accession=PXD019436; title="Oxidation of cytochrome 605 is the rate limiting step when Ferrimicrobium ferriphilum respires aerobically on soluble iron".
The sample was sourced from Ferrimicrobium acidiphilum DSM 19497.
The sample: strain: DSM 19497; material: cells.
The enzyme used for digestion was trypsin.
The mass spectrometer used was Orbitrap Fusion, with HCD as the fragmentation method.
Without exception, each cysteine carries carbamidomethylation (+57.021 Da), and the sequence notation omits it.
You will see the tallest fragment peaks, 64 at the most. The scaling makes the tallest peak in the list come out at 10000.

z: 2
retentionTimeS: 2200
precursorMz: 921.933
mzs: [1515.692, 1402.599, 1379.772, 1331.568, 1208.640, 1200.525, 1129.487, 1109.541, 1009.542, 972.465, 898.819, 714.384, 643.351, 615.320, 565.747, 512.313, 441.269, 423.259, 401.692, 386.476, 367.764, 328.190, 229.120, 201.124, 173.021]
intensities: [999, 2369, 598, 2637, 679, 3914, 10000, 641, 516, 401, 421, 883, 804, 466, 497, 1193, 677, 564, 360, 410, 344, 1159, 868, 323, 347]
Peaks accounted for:
| m/z | ion |
|---|---|
| 1129.487 | y9 |
| 1200.525 | y10 +A |
| 1331.568 | y11 +M |
| 1402.599 | y12 +A |
| 1515.692 | y13 +L |
| 229.120 | b2 +EV |
| 328.190 | b3 +V |
| 441.269 | b4 +L |
| 512.313 | b5 +A |
| 643.351 | b6 +M |
| 714.384 | b7 +A |
| 423.259 | b4-H2O |
| 201.124 | a2 |
Ranked matches:
#1 EVVLAMAPSSEDEYFR [probable]
Formula: C81H123N19O28S | Monoisotopic mass: 1841.8506 Da | Explained intensity: 82% | Bonds covered: 6 of 15 | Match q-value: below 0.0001 | From protein: Aspartyl/glutamyl-tRNA(Asn/Gln) amidotransferase subunit C (gatC, A0A0D8FX02) | Organism: Ferrimicrobium acidiphilum | Neutral mass: 1841.851 Da